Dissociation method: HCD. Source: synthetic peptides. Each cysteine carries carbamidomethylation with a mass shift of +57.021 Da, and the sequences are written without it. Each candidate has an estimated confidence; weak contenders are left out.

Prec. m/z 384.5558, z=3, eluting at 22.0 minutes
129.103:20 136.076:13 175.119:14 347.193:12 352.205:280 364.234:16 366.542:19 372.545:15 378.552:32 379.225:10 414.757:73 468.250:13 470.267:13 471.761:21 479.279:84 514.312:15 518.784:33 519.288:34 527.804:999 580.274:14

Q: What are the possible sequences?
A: PPETPVSRLR (confidence 99%)

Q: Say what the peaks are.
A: y1 175.119, y9(3+) 352.205, y6(2+) 364.234, precursor-H2O(3+) 378.552, y7(2+) 414.757, y8(2+) 479.279, y4-NH3 514.312, y9-NH3(2+) 519.288, y9(2+) 527.804